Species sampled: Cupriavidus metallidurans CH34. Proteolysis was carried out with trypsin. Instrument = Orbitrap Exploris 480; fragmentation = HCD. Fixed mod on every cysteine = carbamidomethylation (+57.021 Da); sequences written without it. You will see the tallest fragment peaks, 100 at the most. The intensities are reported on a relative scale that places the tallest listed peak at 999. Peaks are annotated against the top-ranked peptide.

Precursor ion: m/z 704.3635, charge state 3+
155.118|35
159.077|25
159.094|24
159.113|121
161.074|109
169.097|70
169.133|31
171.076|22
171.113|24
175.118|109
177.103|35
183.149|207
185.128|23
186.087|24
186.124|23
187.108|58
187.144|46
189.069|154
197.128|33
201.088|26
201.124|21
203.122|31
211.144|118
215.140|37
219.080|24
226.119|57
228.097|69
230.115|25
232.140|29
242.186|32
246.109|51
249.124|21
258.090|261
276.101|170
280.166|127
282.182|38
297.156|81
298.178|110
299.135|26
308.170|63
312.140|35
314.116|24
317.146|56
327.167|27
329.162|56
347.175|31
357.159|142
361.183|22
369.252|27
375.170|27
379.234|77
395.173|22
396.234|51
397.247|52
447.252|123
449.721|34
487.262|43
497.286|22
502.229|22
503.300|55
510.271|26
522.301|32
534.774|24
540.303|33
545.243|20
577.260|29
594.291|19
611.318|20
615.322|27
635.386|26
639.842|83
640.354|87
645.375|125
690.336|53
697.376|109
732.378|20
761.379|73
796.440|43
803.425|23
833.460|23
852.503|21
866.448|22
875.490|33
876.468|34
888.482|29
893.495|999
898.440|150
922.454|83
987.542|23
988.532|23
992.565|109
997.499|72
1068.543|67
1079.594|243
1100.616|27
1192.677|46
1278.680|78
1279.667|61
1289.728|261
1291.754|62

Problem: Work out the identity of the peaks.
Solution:
159.077,int(TG)
159.113,int(SV-CO)
161.074,a2+
169.097,int(AP)
169.133,int(VP-CO)
171.113,int(LG)
175.118,y1+
183.149,int(PI-CO)
187.108,int(SV)
187.144,int(TL-CO)
189.069,b2+
197.128,int(VP)
201.124,int(IS)
211.144,int(PI)
215.140,int(TL)
219.080,int(MS)
226.119,int(GAP)
228.097,int(STG-H2O)
230.115,int(TGA)
232.140,y2+
246.109,int(STG)
258.090,b3-H2O+
276.101,b3+
280.166,int(PIS-H2O)
282.182,int(API)
298.178,int(PIS)
317.146,int(STGA)
327.167,int(TGAP)
347.175,a4+
357.159,b4-H2O+
375.170,b4+
397.247,int(PISV)
447.252,y9++
503.300,y5+
540.303,y11++
640.354,y6+
645.375,y13++
697.376,y7+
796.440,y8+
875.490,y9-H2O+
876.468,y9-NH3+
893.495,y9+
992.565,y10+
1079.594,y11+
1192.677,y12+
1289.728,y13+

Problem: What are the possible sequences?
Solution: GMSVMSTGAPISVPVGHGTLGR
How sure: secure, 99%
Other candidates: none close
Probable second peptide in the scan: LKPAQVNTPAGFEANPLAVHAISEADR (4+), giving b2+ 242.186, y3+ 361.183, y5+ 577.260, y6+ 690.336, y7+ 761.379, y8+ 898.440, y9+ 997.499, y10+ 1068.543, y12+ 1278.680